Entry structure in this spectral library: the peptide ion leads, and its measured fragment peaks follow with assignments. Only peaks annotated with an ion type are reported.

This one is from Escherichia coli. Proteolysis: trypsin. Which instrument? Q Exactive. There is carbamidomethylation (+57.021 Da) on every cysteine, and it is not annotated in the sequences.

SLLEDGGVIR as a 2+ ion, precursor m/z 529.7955
* 86.097 : 999 L/I immonium
* 102.055 : 22 E immonium
* 173.128 : 892 a2
* 175.119 : 131 y1
* 201.123 : 541 b2
* 215.139 : 140 internal-LE-CO
* 243.133 : 101 internal-LE
* 288.202 : 32 y2
* 501.314 : 197 y5
* 616.342 : 251 y6
* 727.372 : 30 y7-H2O
* 745.381 : 246 y7
* 858.463 : 225 y8
Reliability: very strong

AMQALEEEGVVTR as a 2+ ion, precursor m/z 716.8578
* 101.071 : 999 Q immonium
* 104.053 : 156 M immonium
* 172.108 : 124 internal-QA-CO
* 175.090 : 545 a2
* 175.119 : 233 y1
* 200.103 : 211 internal-QA
* 203.085 : 307 b2
* 215.139 : 115 internal-LE-CO
* 243.134 : 86 internal-LE
* 260.106 : 133 internal-MQ
* 276.166 : 183 y2
* 313.185 : 67 internal-QAL
* 331.143 : 632 b3
* 375.235 : 256 y3
* 402.180 : 390 b4
* 515.258 : 105 b5
* 531.326 : 340 y5
* 660.364 : 314 y6
* 789.410 : 412 y7
* 900.433 : 121 y8-H2O
* 918.449 : 666 y8
* 1031.536 : 519 y9
* 1102.571 : 513 y10
* 1213.599 : 87 y11-NH3
Reliability: very strong

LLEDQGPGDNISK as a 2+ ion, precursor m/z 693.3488
* 101.071 : 110 Q immonium
* 102.055 : 33 E immonium
* 129.102 : 162 y1-H2O
* 130.086 : 94 y1-NH3
* 147.113 : 177 y1
* 199.180 : 999 a2
* 215.138 : 39 internal-LE-CO
* 216.135 : 29 y2-H2O
* 227.066 : 84 internal-ED-H2O
* 227.175 : 481 b2
* 234.145 : 268 y2
* 243.133 : 107 internal-LE
* 244.093 : 89 internal-DQ
* 245.077 : 20 internal-ED
* 347.228 : 23 y3
* 356.217 : 73 b3
* 461.271 : 75 y4
* 471.246 : 33 b4
* 486.221 : 26 internal-LEDQ
* 730.370 : 201 y7
* 787.396 : 377 y8
* 898.425 : 132 y9-NH3
* 915.448 : 24 y9
* 1030.483 : 134 y10
* 1159.525 : 162 y11
Reliability: very strong